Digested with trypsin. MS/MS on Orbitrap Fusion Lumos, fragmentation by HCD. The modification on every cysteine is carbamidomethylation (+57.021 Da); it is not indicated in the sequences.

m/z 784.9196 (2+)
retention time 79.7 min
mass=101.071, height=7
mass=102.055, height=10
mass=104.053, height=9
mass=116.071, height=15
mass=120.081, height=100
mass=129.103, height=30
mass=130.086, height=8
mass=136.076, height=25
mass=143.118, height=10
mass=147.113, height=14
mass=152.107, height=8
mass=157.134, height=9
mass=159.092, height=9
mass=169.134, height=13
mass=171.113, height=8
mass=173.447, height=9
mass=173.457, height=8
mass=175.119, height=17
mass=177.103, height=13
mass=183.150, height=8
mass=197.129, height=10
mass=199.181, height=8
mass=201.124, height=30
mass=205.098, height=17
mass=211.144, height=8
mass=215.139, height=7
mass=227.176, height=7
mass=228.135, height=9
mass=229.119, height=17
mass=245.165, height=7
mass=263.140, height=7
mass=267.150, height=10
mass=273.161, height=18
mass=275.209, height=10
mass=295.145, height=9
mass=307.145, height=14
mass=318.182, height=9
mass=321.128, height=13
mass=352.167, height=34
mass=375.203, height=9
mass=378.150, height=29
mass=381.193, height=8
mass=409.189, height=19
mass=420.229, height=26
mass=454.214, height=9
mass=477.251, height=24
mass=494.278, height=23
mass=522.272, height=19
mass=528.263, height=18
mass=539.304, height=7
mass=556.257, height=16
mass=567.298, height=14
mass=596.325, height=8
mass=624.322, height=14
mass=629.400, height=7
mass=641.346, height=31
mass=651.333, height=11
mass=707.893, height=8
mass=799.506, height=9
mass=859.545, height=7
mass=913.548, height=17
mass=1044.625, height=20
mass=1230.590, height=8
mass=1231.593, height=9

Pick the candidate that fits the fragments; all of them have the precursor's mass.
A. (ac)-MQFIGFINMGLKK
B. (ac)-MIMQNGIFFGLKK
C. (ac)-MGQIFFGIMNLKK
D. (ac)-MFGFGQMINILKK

The answer is D.

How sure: confident, 99%
Peak annotations: imm(Q) 101.071 | imm(M) 104.053 | imm(F) 120.081 | y1-H2O 129.103 | y1-NH3 130.086 | y1 147.113 | y2 275.209 | b2 321.128 | int. FGF 352.167 | b3 378.150 | int. FGFG 409.189 | y7 859.545 | y9 1044.625